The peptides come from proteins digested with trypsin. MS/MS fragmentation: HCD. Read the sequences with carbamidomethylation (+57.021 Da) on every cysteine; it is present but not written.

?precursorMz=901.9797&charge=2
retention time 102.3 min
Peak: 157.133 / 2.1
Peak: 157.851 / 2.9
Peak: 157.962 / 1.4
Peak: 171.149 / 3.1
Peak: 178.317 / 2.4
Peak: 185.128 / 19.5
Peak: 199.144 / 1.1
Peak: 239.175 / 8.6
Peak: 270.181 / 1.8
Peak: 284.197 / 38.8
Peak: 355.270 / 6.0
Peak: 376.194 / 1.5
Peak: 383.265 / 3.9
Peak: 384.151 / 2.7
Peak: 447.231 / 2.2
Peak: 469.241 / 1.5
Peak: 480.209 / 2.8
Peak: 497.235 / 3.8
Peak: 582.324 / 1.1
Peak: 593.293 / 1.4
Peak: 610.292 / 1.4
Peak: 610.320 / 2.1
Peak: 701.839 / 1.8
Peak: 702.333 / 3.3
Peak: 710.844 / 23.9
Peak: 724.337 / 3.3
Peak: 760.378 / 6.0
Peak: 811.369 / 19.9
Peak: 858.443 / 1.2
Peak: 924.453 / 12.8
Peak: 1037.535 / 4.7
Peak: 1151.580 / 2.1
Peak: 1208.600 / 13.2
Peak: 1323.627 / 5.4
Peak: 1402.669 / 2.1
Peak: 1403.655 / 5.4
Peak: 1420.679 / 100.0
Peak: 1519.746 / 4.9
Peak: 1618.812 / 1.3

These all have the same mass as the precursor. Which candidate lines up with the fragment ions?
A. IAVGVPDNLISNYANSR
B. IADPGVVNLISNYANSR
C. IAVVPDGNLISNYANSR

(C)

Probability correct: 90%
Peak assignments:
376.19,y3
447.23,y4
610.29,y5
724.34,y6
811.37,y7
924.45,y8
1037.54,y9
1151.58,y10
1208.60,y11
1323.63,y12
1420.68,y13
710.84,y13++
1519.75,y14
760.38,y14++
1618.81,y15
185.13,b2
284.20,b3
383.27,b4
1402.67,y13-H2O
1403.66,y13-NH3
701.84,y13-H2O++
702.33,y13-NH3++
157.13,a2
355.27,a4
171.15,int(VV-CO)
199.14,int(VV)
270.18,int(AVV)
384.15,int(PDGN)
497.24,int(PDGNL)
610.32,int(PDGNLI)